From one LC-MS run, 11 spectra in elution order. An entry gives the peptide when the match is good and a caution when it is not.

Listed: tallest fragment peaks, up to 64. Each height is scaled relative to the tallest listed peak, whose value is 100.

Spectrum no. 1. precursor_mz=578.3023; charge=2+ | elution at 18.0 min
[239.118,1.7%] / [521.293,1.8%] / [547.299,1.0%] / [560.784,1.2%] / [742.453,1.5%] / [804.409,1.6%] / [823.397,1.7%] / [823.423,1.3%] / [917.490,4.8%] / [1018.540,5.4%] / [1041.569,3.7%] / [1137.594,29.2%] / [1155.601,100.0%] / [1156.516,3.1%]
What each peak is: 917.490 [y9], 1018.540 [y10 +T], 239.118 [b2 +HT], 1155.601 [precursor]
Top hit: HTDDGAVTLVK - 0.60

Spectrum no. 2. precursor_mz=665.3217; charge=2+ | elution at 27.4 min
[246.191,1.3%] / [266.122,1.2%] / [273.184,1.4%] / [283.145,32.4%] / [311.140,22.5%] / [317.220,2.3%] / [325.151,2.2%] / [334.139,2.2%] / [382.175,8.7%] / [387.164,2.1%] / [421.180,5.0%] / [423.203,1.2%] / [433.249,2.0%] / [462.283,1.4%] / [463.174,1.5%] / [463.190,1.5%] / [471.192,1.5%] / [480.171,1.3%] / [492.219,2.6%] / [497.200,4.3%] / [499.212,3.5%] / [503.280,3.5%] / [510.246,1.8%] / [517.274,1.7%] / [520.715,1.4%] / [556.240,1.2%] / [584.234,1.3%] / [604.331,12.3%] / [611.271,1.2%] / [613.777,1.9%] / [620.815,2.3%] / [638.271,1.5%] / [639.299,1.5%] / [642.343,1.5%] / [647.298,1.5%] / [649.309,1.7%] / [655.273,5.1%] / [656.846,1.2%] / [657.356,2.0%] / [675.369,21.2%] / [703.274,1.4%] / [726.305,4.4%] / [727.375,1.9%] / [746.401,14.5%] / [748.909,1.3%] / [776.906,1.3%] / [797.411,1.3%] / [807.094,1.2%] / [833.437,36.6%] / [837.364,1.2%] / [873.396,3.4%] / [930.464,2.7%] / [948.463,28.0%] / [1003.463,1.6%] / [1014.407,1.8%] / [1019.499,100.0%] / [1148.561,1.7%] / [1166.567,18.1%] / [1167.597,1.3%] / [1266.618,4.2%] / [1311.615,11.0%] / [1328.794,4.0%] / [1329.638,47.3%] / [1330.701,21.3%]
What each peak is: -
Top hit: no peptide assigned

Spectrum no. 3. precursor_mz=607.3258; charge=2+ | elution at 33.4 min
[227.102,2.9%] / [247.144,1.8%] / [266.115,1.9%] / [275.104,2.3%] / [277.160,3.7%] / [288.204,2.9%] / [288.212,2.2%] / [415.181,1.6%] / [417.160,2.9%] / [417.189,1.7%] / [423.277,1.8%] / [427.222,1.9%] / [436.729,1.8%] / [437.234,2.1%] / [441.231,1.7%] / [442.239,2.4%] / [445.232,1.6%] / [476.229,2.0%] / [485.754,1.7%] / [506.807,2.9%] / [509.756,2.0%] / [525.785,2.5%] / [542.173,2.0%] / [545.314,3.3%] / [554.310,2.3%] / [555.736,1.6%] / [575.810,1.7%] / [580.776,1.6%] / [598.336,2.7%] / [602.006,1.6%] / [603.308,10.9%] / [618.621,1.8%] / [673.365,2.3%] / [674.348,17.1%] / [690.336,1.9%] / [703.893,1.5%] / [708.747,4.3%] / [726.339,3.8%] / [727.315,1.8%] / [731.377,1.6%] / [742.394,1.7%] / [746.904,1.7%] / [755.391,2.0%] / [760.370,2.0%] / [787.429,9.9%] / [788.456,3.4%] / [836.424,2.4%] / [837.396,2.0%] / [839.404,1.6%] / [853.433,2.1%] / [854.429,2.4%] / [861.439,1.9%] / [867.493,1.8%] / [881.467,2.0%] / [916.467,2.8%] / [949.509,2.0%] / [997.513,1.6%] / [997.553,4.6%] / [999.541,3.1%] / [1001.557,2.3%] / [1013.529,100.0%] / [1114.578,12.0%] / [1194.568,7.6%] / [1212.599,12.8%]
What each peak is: -
Top hit: not identified

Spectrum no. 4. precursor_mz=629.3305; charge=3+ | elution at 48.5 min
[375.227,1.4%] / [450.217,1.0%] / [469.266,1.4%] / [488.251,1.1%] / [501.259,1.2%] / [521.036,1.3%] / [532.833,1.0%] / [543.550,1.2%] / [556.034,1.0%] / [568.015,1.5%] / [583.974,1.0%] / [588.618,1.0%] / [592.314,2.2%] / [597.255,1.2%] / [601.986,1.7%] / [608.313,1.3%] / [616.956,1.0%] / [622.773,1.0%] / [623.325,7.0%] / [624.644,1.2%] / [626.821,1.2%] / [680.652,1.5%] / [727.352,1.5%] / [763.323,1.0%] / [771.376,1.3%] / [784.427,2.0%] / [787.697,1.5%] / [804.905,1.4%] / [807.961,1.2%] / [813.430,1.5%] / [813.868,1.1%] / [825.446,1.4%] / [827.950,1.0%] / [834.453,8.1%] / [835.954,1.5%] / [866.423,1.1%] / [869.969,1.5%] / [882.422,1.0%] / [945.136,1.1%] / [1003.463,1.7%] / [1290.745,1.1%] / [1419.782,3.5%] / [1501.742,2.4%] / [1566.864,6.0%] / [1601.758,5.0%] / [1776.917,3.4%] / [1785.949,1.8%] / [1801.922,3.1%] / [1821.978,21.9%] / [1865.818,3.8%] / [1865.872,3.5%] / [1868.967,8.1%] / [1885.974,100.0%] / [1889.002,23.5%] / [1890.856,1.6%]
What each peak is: 1290.745 [y10], 1419.782 [y11 +E], 1566.864 [y12 +F], 834.453 [y13²⁺ +T], 869.969 [y14²⁺ +A], 825.446 [y13-H2O²⁺], 623.325 [precursor-H2O³⁺], 1885.974 [precursor]
Top hit: M[+15.9949]ATFEIDEKRFEIIK - 0.80

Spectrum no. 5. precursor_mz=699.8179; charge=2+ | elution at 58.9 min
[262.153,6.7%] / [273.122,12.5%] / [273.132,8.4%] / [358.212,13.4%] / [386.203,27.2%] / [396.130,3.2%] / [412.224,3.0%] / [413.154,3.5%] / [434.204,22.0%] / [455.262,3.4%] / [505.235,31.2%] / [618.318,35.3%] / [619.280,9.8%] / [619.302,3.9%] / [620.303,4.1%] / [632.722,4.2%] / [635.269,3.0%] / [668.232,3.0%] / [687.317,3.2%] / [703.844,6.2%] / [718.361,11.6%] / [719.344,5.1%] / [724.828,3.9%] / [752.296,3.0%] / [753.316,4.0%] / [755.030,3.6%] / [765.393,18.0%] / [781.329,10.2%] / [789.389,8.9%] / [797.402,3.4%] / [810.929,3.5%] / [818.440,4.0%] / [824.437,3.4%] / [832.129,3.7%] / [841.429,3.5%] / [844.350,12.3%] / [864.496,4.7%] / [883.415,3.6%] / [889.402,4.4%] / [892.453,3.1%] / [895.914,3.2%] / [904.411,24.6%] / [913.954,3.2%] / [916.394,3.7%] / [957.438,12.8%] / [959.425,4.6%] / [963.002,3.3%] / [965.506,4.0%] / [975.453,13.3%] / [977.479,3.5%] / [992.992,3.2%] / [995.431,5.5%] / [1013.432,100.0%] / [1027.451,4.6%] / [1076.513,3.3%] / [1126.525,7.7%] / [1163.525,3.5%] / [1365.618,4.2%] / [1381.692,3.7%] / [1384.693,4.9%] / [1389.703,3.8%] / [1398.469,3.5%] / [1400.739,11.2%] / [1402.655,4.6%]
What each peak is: -
Top hit: unidentified

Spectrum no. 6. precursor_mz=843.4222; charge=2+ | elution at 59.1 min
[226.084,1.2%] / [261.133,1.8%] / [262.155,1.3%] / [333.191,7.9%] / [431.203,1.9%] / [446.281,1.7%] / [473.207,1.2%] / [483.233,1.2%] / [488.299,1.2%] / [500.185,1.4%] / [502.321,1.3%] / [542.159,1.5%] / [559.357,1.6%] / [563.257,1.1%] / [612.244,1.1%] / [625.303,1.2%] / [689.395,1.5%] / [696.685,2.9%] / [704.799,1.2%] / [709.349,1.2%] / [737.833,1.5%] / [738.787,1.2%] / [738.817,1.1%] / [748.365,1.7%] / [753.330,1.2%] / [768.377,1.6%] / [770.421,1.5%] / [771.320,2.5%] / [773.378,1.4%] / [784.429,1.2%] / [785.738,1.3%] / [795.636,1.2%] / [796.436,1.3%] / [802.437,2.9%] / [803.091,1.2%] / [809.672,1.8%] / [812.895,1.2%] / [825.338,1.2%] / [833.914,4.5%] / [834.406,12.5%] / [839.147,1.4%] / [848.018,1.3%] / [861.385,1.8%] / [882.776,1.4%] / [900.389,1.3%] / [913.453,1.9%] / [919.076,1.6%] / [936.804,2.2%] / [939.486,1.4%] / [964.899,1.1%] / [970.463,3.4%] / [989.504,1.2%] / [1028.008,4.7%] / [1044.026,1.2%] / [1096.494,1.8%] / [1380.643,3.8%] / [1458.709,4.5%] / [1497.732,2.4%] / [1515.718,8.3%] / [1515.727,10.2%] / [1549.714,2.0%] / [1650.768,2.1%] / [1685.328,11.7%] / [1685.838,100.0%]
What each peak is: -
Top hit: no confident match

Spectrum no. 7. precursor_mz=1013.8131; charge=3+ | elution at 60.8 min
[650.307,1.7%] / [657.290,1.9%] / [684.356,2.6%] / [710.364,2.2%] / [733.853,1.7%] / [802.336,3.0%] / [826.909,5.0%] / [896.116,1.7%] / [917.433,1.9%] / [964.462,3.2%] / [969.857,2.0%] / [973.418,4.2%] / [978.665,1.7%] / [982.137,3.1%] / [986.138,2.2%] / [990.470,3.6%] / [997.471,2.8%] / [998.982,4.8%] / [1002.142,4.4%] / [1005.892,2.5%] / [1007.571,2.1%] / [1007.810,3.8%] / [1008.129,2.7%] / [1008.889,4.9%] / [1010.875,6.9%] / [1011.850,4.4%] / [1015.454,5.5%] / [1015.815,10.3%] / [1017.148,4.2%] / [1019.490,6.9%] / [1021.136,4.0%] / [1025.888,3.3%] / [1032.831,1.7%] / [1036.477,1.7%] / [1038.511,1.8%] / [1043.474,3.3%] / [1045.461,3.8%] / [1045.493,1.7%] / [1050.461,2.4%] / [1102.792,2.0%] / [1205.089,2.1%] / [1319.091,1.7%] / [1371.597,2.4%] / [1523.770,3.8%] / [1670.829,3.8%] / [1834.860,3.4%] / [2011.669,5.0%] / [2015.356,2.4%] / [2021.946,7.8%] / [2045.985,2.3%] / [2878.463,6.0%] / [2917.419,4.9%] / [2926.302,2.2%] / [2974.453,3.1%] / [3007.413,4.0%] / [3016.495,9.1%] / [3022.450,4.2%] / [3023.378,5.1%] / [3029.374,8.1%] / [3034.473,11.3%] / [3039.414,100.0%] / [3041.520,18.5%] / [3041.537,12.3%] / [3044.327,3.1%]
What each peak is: -
Top hit: unassigned

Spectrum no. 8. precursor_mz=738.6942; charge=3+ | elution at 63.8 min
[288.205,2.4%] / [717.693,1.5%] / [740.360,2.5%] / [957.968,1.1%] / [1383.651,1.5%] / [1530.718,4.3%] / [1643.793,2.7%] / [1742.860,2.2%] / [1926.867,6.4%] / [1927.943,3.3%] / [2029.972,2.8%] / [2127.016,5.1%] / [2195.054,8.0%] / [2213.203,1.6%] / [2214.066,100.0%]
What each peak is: -
Top hit: no peptide assigned

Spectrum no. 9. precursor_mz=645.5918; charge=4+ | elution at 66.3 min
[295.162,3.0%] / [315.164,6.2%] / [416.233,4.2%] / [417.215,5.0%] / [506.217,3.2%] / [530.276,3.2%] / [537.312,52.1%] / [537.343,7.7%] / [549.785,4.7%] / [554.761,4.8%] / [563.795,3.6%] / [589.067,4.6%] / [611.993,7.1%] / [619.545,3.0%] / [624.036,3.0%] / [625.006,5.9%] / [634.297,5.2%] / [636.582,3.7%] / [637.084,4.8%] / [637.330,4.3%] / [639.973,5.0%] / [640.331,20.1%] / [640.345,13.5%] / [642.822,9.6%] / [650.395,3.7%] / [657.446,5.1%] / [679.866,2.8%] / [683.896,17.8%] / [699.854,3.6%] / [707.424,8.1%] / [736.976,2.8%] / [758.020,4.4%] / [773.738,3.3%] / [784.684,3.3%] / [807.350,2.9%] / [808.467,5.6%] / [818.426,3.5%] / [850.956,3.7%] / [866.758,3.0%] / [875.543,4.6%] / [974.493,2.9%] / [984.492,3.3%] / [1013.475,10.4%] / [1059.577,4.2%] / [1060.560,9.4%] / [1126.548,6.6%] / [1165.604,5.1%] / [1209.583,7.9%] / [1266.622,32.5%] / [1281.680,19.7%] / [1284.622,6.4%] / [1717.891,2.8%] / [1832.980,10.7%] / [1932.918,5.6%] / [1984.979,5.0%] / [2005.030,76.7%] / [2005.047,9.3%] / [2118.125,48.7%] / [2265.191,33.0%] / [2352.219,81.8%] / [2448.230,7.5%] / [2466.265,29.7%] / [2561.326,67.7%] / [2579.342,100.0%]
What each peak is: 1059.577 [y9], 1832.980 [y15], 2005.030 [y17 +GD], 2118.125 [y18 +L], 2265.191 [y19 +F], 2352.219 [y20 +S], 2466.265 [y21 +N], 315.164 [b3 +LNS], 773.738 [b20³⁺], 850.956 [y14-NH3²⁺], 2448.230 [y21-H2O], 2579.342 [precursor]
Top hit: LNSFLGDDIFLREISNVKQENK - 0.65

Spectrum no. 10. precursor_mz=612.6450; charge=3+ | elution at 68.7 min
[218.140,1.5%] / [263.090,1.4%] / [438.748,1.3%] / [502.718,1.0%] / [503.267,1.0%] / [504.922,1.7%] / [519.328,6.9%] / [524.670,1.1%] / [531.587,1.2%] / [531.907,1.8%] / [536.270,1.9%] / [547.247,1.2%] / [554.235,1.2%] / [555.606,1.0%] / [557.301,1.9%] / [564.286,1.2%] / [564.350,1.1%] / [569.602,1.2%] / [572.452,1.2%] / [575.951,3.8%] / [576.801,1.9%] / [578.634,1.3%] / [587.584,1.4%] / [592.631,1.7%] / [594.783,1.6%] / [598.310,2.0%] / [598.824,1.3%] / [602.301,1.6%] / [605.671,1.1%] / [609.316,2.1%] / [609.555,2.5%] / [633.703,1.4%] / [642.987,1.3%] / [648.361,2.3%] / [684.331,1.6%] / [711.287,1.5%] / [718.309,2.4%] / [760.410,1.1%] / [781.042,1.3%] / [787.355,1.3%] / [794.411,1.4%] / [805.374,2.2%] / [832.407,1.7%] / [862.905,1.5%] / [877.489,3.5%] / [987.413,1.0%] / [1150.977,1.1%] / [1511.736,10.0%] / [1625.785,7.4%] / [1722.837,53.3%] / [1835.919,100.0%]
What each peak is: -
Top hit: not identified

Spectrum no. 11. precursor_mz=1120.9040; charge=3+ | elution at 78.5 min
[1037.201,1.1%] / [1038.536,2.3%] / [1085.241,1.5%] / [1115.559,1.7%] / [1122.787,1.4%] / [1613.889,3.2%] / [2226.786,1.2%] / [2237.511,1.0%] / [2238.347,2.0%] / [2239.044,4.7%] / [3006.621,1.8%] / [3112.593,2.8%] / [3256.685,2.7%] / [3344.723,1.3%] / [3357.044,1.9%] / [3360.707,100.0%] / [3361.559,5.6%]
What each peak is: -
Top hit: not identified

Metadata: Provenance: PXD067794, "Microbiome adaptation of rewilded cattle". The sample was sourced from Bos taurus. The study examines the gut microbiome of a herd of rewilded cattle foraging on forest plants, grasses and seaweeds, using metagenomics, metaproteomics and plant DNA sequencing. Faecal samples from one collection period were analysed by metaproteomics to see which forages are digested and how microbial functions look. The sample: material: feces; setting: rewilded free-ranging herd, forest and coastal foraging; extract: microbial cell protein, in-gel tryptic digest. Protein digestion was performed with trypsin. Acquired on timsTOF Pro.